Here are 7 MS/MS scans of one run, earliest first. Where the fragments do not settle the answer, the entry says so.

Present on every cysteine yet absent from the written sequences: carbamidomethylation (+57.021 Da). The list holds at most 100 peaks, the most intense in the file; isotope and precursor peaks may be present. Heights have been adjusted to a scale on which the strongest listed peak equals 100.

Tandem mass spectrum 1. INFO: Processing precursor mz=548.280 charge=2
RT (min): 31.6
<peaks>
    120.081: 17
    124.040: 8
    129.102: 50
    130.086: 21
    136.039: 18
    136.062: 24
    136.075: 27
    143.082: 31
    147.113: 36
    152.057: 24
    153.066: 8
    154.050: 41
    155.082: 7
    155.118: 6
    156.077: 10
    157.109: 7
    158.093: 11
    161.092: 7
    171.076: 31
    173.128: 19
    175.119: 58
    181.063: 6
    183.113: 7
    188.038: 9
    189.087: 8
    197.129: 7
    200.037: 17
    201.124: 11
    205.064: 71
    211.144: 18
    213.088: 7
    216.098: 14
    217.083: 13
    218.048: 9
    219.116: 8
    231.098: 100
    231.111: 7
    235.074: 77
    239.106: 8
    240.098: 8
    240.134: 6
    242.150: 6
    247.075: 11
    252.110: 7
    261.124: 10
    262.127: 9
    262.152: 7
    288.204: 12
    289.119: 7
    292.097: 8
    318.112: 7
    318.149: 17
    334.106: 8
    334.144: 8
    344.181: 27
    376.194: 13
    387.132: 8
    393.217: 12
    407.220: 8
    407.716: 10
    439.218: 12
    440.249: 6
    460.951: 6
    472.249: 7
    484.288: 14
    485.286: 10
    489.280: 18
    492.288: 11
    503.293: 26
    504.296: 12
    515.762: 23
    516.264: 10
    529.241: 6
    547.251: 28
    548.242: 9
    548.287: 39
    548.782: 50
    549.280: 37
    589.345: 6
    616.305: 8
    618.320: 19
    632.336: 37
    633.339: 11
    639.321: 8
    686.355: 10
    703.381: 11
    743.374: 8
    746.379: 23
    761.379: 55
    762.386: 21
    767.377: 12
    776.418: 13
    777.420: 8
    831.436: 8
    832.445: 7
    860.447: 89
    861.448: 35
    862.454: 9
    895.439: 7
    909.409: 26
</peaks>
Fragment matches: 129.102 y1-H2O+, 130.086 y1-NH3+, 147.113 y1+, 173.128 a2+, 183.113 b2-H2O+, 201.124 b2+, 376.194 y3-NH3+, 393.217 y3+, 492.288 y4+, 639.321 y5+, 703.381 y6-CH4SO+, 767.377 y6+, 831.436 y7-CH4SO+, 832.445 y7-CH4SO+ isotope, 895.439 y7+
Candidates: {"LSQQM(+15.99)VM(+15.99)VK": "high"}
Bond coverage: 6 of 8
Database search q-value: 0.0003
Protein's organism: Homo sapiens
Stretches of unproven order: L1-S2, M7-V8
Looks chimeric with: SM(+15.99)VEEGTGLR (2+, m/z 547.76): 175.119 y1+, 235.074 b2+, 288.204 y2+, 334.144 b3+, 503.293 y5+, 632.336 y6+, 761.379 y7+, 860.447 y8+

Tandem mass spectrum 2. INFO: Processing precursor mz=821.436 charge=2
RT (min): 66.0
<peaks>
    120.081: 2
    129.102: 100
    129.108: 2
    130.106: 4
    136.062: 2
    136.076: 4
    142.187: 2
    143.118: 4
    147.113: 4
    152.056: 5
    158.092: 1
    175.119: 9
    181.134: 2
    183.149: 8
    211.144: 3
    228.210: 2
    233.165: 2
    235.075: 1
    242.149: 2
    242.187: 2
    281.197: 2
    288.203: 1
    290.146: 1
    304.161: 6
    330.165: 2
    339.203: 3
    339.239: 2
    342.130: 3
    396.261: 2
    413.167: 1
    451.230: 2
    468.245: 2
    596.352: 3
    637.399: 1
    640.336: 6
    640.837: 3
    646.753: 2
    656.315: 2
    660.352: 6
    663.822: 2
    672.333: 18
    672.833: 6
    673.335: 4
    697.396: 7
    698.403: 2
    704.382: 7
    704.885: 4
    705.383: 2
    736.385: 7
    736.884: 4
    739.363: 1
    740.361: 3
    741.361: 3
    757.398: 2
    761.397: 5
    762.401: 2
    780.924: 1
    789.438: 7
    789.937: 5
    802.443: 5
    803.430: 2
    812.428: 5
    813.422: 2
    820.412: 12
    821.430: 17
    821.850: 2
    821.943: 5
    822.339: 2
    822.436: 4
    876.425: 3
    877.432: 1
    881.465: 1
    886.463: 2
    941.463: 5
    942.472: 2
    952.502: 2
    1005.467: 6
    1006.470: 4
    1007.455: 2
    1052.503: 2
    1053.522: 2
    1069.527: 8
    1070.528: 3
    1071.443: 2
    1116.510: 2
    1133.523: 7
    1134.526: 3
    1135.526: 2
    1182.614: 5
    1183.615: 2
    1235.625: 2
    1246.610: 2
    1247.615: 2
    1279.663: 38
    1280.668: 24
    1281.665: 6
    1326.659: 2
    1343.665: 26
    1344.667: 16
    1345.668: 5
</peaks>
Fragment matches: 143.118 a2+, 158.092 y1-NH3+, 175.119 y1+, 281.197 b3-H2O+, 339.203 int(PLQ), 339.239 int(LKP), 396.261 b4+, 468.245 int(PLQE), 596.352 y5-CH4SO+, 637.399 b6+, 640.336 y11-CH4SO++, 640.837 y11-CH4SO++ isotope, 660.352 y5+, 663.822 y11-NH3++, 672.333 y11++, 672.833 y11++ isotope, 673.335 y11++ 2nd isotope, 697.396 y6-CH4SO+, 698.403 y6-CH4SO+ isotope, 704.382 y12-CH4SO++, 704.885 y12-CH4SO++ isotope, 705.383 y12-CH4SO++ 2nd isotope, 736.385 y12++, 736.884 y12++ isotope, 761.397 y6+, 762.401 y6+ isotope, 789.438 prec-CH4SO++, 789.937 prec-CH4SO++ isotope, 812.428 prec-H2O++, 821.430 prec++, 876.425 y7+, 877.432 y7+ isotope, 881.465 b8+, 941.463 y8-CH4SO+, 942.472 y8-CH4SO+ isotope, 1005.467 y8+, 1006.470 y8+ isotope, 1069.527 y9-CH4SO+, 1070.528 y9-CH4SO+ isotope, 1116.510 y9-NH3+, 1133.523 y9+, 1134.526 y9+ isotope, 1135.526 y9+ 2nd isotope, 1182.614 y10-CH4SO+, 1183.615 y10-CH4SO+ isotope, 1246.610 y10+, 1247.615 y10+ isotope, 1279.663 y11-CH4SO+, 1280.668 y11-CH4SO+ isotope, 1281.665 y11-CH4SO+ 2nd isotope, 1343.665 y11+, 1344.667 y11+ isotope, 1345.668 y11+ 2nd isotope
Candidates: {"GLKPLQEDTPQLM(+15.99)R": "very high"}
Bond coverage: 9 of 13
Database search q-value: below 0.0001
Protein's organism: Homo sapiens
Stretches of unproven order: G1-L2, P10-M13

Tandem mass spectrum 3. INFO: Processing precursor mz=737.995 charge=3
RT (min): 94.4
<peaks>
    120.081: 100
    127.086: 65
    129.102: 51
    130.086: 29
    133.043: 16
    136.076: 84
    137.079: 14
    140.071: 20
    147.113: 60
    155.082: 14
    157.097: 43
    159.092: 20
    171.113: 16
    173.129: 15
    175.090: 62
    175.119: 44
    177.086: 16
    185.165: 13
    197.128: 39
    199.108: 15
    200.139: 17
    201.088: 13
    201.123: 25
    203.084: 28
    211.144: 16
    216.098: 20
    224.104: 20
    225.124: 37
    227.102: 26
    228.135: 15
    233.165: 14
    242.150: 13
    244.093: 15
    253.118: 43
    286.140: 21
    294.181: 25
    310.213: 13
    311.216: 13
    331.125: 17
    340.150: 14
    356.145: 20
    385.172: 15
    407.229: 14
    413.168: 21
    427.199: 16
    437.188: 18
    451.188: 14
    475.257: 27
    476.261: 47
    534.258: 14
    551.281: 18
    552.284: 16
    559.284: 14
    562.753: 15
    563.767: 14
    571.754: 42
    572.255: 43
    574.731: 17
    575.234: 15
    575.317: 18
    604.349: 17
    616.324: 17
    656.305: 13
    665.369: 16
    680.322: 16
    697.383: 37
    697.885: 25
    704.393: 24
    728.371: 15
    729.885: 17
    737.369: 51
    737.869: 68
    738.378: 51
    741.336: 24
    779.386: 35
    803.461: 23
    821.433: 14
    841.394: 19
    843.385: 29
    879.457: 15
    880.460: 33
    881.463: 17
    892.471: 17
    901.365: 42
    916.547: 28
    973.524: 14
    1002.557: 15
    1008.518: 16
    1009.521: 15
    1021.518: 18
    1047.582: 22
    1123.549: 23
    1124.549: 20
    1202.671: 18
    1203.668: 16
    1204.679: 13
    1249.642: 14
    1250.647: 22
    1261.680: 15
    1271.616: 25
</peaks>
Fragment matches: 133.043 Imm-C(cam), 136.076 Imm-Y, 137.079 Imm-Y isotope, 175.119 y1+, 227.102 y3++, 451.188 b7++, 534.258 y8-H2O++, 616.324 y5-CH4SO+, 656.305 y10++, 680.322 y5+, 741.336 b6+, 779.386 y6-CH4SO+, 843.385 y6+, 892.471 y7-CH4SO+, 901.365 b7+, 1021.518 y8-CH4SO+
Candidates: {"M(+15.99)PRPENCPEELYNIM(+15.99)MR": "low", "M(+15.99)PRPENCPEELYNIMM(+15.99)R": "low"}
Localization is not certain.
Protein's organism: Homo sapiens
Looks chimeric with: QSDVMIVAGTLTNK (2+, m/z 738.89): 147.113 y1+, 216.098 b2+, 331.125 b3+, 704.393 y7+, 803.461 y8+, 916.547 y9+, 1047.582 y10+, 1261.680 y12+

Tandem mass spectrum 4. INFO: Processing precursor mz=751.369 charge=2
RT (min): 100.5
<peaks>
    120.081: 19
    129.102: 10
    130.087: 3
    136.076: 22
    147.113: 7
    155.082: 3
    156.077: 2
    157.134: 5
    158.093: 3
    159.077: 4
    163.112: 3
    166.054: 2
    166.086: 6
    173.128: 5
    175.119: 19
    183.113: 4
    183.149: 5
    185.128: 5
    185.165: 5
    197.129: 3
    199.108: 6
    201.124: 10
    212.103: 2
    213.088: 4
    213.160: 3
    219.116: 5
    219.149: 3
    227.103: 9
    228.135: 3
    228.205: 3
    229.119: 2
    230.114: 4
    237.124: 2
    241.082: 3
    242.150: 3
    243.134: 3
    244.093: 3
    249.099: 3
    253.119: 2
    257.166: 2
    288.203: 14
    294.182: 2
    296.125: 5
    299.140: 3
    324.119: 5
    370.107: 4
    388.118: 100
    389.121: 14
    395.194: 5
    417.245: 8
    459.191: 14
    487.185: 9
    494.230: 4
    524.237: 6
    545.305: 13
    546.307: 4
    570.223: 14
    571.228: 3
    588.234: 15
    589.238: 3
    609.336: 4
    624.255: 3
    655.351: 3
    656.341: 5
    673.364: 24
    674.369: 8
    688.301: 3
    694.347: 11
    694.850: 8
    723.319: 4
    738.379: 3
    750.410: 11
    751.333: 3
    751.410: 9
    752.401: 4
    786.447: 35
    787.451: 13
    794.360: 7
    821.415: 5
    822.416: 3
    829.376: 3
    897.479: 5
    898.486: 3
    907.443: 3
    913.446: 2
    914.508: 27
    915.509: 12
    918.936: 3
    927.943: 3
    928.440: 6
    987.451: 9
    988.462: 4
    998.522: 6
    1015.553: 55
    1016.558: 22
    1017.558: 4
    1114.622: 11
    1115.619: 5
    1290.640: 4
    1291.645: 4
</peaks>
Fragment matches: 158.093 y1-NH3+, 173.128 int(VT-CO), 175.119 y1+, 183.113 int(VT-H2O), 201.124 int(VT), 212.103 int(TQ-H2O), 213.088 a2+, 230.114 int(TQ), 241.082 b2+, 242.150 int(QL), 243.134 int(EL), 288.203 y2+, 324.119 b3-CH4SO+, 370.107 b3-H2O+, 388.118 b3+, 389.121 b3+ isotope, 417.245 y3+, 459.191 a4+, 487.185 b4+, 524.237 b5-CH4SO+, 545.305 y4+, 546.307 y4+ isotope, 570.223 b5-H2O+, 571.228 b5-H2O+ isotope, 588.234 b5+, 589.238 b5+ isotope, 655.351 y5-H2O+, 656.341 y5-NH3+, 673.364 y5+, 674.369 y5+ isotope, 786.447 y6+, 787.451 y6+ isotope, 829.376 b7+, 897.479 y7-NH3+, 898.486 y7-NH3+ isotope, 914.508 y7+, 915.509 y7+ isotope, 998.522 y8-NH3+, 1015.553 y8+, 1016.558 y8+ isotope, 1017.558 y8+ 2nd isotope, 1114.622 y9+, 1115.619 y9+ isotope
Candidates: {"(-17.03)-QEM(+15.99)VTQLQQELR": "very high"}
Bond coverage: 10 of 11
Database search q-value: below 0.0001
Protein's organism: Homo sapiens
Stretches of unproven order: Q1-E2

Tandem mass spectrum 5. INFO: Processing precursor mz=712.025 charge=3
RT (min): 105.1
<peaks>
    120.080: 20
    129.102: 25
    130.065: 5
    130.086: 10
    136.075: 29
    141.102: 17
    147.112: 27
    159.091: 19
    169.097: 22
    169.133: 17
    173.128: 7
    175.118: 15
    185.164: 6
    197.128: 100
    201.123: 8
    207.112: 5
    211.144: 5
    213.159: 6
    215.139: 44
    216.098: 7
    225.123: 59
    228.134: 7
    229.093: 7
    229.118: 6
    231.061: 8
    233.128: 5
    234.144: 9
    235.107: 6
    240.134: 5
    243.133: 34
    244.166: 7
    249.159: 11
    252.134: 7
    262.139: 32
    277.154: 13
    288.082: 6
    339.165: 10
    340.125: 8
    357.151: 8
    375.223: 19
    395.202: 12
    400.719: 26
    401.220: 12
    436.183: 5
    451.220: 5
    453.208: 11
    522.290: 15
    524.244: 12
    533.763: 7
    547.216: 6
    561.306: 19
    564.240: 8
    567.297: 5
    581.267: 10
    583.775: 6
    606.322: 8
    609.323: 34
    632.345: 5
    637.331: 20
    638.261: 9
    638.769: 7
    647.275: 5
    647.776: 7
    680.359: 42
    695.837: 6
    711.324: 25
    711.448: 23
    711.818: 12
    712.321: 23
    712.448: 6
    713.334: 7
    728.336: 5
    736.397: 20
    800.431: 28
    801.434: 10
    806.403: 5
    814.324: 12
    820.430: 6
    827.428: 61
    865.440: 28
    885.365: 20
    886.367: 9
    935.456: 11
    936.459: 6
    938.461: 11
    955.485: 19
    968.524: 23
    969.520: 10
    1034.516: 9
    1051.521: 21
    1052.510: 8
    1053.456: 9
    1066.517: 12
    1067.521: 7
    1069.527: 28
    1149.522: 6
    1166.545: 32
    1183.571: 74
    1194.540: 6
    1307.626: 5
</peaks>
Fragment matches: 129.102 y1-H2O+, 130.086 y1-NH3+, 147.112 y1+, 234.144 y2+, 400.719 y8++, 401.220 y8++ isotope, 561.306 y5+, 632.345 y6+, 800.431 y8+, 801.434 y8+ isotope, 814.324 b7+, 885.365 b8+, 886.367 b8+ isotope, 968.524 y10+, 969.520 y10+ isotope, 1053.456 b10+, 1166.545 b11+
Candidates: {"M(+15.99)PDEPVEAPALPAPAAPMVSK": "very high"}
Bond coverage: 9 of 20
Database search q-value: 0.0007
Protein's organism: Homo sapiens
Stretches of unproven order: M1-E7, P9-A10, P12-A13, P14-A15, P17-V19

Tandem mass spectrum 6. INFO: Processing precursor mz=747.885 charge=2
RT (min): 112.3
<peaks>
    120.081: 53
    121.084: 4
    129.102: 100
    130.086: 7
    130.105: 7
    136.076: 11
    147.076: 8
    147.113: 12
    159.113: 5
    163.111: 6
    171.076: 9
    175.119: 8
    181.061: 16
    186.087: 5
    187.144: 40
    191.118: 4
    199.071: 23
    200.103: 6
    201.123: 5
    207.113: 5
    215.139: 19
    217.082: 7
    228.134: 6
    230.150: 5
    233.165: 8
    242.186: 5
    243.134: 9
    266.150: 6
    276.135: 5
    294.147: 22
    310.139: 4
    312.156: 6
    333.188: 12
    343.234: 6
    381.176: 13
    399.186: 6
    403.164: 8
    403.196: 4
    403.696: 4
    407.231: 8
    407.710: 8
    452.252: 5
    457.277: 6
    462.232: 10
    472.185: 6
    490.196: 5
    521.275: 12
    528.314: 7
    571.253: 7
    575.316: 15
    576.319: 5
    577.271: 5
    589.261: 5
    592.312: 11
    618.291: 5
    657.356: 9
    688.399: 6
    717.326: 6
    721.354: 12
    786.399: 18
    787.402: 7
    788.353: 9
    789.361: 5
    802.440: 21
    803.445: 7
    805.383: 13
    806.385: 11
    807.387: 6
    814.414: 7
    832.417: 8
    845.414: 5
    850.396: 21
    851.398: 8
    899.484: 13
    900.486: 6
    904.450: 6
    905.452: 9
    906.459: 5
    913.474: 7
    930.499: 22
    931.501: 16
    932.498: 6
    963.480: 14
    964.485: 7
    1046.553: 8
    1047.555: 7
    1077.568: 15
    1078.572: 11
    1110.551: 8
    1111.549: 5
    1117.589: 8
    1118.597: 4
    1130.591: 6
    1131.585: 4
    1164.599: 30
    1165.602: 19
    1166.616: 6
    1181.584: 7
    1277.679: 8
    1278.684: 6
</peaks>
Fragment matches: nothing assigned
Candidates: not identified
A peptide near this m/z would explain some peaks: TLKPGTM(+15.99)SVQAFLEEANLM(+15.99)K (3+, m/z 747.38): 147.113 y1+, 215.139 b2+, 294.147 y2+, 343.234 b3+, 407.231 y3+, 521.275 y4+, 592.312 y5+, 721.354 y6+, 850.396 y7+, 963.480 y8+, 1110.551 y9+, 1130.591 b11+, 1181.584 y10+

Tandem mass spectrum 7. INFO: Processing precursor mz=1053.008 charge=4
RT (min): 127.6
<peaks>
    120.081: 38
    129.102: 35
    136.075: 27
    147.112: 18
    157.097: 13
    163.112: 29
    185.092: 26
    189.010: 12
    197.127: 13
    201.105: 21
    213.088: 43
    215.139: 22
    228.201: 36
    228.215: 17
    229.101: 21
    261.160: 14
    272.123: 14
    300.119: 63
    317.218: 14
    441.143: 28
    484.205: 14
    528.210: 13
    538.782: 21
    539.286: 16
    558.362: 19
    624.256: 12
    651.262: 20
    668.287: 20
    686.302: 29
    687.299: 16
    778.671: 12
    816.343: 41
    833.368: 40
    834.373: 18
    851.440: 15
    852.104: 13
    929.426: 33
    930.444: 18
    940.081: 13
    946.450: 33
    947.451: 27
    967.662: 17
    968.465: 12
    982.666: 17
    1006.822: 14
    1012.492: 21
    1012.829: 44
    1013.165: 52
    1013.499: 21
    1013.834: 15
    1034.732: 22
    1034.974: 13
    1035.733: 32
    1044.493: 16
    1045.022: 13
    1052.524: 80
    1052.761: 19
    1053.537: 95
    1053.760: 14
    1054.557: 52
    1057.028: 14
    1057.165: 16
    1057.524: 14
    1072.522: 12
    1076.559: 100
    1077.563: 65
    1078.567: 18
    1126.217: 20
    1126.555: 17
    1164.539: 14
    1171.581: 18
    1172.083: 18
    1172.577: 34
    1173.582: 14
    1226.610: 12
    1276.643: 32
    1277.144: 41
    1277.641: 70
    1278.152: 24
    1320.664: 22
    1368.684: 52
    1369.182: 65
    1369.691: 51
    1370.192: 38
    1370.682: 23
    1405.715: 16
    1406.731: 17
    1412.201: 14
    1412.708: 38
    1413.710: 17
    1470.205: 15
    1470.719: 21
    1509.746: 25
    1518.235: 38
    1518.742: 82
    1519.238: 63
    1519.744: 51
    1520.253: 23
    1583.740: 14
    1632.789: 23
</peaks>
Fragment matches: 120.081 Imm-F, 129.102 y1-H2O+, 136.075 Imm-Y, 147.112 y1+, 215.139 a2+, 272.123 int(SPS), 300.119 int(PDS), 317.218 y3+, 484.205 int(PDSPS), 528.210 int(PMPDS), 538.782 y9++, 539.286 y9++ isotope, 558.362 y5+, 668.287 b6-H2O+, 686.302 b6+, 687.299 b6+ isotope, 816.343 b7-NH3+, 833.368 b7+, 834.373 b7+ isotope, 851.440 y23+++, 929.426 b8-NH3+, 946.450 b8+, 947.451 b8+ isotope, 1012.492 y28+++, 1012.829 y28+++ isotope, 1013.165 y28+++ 2nd isotope, 1013.499 y28+++ 3rd isotope, 1057.028 y18++, 1057.524 y18++ isotope, 1076.559 y9+, 1077.563 y9+ isotope, 1078.567 y9+ 2nd isotope, 1126.217 y31+++, 1126.555 y31+++ isotope, 1171.581 y21++, 1172.083 y21++ isotope, 1172.577 y21++ 2nd isotope, 1276.643 y23++, 1277.144 y23++ isotope, 1277.641 y23++ 2nd isotope, 1278.152 y23++ 3rd isotope, 1368.684 y25++, 1369.182 y25++ isotope, 1369.691 y25++ 2nd isotope, 1370.192 y25++ 3rd isotope, 1405.715 y12+, 1412.201 y26++, 1412.708 y26++ isotope, 1509.746 y28-NH3++, 1518.235 y28++, 1518.742 y28++ isotope, 1519.238 y28++ 2nd isotope, 1519.744 y28++ 3rd isotope, 1583.740 y29++
Candidates: {"ELENAEFIPMPDSPSPLSAAFSESEKDTLPYEELQGLK": "high"}
Bond coverage: 15 of 37
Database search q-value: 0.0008
Protein's organism: Homo sapiens
Stretches of unproven order: E1-E6, P11-D12, P14-S15, P16-L17, S18-A20, F21-K26, D27-L29, P30-E33, L34-Q35, G36-L37

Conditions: The specimen is from Homo sapiens. Experimental condition: strain: MOLM-14; material: cells; genotype: NRAS G12C; extract: multiplexed kinase inhibitor bead enrichment. Enzyme: trypsin. Precursors were fragmented using HCD; instrument: Q Exactive HF.